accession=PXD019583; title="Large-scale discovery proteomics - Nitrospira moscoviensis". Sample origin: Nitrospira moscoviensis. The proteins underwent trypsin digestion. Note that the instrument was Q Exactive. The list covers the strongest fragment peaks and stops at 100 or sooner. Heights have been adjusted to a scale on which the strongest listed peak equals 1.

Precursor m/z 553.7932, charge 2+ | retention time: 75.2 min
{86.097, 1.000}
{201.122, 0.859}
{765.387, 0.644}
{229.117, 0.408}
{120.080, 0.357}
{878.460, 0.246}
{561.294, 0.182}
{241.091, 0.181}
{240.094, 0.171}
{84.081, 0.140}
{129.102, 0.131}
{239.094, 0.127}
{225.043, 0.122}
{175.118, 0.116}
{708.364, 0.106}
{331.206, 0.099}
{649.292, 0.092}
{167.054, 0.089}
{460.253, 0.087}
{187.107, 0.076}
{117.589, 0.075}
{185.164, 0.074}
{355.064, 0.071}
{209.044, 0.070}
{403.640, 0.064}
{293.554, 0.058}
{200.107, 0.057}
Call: DLLGFTEVGR
ID confidence: 99%
Not ruled out: none found
Monoisotopic mass: 1105.5768 Da
Precursor mass error: -4.4 ppm
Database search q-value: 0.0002
Protein's organism: Nitrospira moscoviensis
Neutral mass: 1105.572 Da
Order not fixed by the main ion series: D1-L2, V8-G9
Matched peaks: 86.097 (immonium L/I), 120.080 (immonium F), 175.118 (y1), 201.122 (a2), 229.117 (b2), 331.206 (y3), 460.253 (y4), 561.294 (y5), 708.364 (y6), 765.387 (y7), 878.460 (y8)